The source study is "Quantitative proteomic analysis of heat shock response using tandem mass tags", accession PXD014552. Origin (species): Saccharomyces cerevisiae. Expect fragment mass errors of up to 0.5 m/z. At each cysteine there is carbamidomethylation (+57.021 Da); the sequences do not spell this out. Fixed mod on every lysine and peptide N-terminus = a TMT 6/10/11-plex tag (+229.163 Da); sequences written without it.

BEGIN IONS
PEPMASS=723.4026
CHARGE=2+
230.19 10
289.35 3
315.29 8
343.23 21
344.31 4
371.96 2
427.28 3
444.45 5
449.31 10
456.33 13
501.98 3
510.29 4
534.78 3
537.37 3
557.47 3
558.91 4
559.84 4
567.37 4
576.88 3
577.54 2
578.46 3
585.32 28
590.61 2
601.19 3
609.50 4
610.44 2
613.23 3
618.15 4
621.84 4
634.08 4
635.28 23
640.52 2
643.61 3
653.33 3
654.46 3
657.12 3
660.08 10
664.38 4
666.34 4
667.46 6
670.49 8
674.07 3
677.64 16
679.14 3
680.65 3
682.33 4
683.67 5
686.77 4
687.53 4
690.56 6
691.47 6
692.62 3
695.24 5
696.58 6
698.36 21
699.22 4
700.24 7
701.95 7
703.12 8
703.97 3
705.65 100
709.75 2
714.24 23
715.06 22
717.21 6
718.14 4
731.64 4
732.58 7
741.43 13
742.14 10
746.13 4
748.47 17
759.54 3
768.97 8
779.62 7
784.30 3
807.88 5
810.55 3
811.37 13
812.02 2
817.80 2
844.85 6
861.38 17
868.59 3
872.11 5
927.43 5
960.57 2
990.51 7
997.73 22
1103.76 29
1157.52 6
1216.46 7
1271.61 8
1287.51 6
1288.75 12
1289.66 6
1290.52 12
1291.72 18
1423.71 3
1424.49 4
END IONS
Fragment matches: 449.31 = y3 +CNR; 635.28 = y5 +GE; 748.47 = y6 +I; 861.38 = y7 +L; 990.51 = y8 +E; 1103.76 = y9 +L; 343.23 = b1 +I; 456.33 = b2 +L; 585.32 = b3 +E; 698.36 = b4 +L; 811.37 = b5 +I; 868.59 = b6 +G; 997.73 = b7 +E; 1157.52 = b8 +C; 1271.61 = b9 +N; 567.37 = b3-H2O; 315.29 = a1; 557.47 = a3; 670.49 = a4; 714.24 = precursor-H2O++; 699.22 = b4 isotope
Top hit: ILELIGECNR, 99%
Modified residues: only the fixed ones
Monoisotopic mass: 1444.7911 Da
Share of listed intensity explained: 36%
Cleavages seen: 9 of 9
Protein: Nonsense-mediated mRNA decay protein 5 (NMD5, P46970)
Organism: Saccharomyces cerevisiae
Measured neutral mass: 1444.791 Da
Residues the ladder does not order: none